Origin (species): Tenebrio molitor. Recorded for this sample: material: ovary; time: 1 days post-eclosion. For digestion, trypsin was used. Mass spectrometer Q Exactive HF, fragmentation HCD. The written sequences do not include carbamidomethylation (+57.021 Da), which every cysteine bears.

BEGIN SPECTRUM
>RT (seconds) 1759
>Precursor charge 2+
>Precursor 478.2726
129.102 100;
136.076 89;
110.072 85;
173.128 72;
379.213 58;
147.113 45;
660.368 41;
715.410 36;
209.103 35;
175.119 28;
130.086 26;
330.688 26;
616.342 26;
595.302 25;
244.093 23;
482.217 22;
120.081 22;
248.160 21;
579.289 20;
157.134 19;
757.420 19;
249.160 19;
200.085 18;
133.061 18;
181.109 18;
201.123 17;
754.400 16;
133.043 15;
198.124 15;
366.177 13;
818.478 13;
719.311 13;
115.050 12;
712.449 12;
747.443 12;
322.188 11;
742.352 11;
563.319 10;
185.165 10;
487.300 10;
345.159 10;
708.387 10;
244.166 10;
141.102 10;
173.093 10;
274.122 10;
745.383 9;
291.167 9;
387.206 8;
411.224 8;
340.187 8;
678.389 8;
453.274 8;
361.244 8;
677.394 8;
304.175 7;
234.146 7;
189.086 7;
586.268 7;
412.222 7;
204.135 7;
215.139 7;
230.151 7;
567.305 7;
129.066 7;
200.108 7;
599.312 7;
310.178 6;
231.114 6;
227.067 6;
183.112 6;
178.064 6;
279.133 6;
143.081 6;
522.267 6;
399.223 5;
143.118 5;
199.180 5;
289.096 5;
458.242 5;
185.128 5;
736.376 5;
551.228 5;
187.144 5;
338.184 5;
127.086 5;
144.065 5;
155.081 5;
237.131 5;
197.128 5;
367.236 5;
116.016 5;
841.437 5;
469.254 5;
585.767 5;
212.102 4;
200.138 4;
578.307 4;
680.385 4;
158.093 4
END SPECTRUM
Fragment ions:
m/z 147.113: y1 +K
m/z 248.160: y2 +T
m/z 361.244: y3 +L
m/z 747.443: y6 +LCI
m/z 818.478: y7 +A
m/z 209.103: b2 +HA
m/z 322.188: b3 +L
m/z 482.217: b4 +C
m/z 595.302: b5 +I
m/z 708.387: b6 +L
m/z 129.102: y1-H2O
m/z 130.086: y1-NH3
m/z 230.151: y2-H2O
m/z 304.175: b3-H2O
m/z 181.109: a2
m/z 567.305: a5
m/z 345.159: int ALC
m/z 387.206: int LCI
m/z 458.242: int ALCI
m/z 110.072: immonium H
m/z 133.043: immonium C(cam)
Putative IDs:
1. HALCILTK (99%)
Modifications: only the fixed ones; Formula: C42H74N12O11S; Error: -1.5 ppm; Intensity explained: 33%; From protein: Uncharacterized protein (GEV33_006800, A0A8J6LCY0); Location: 60-67; Species: Tenebrio molitor; Observed mass: 954.531 Da; Residues the ladder does not order: none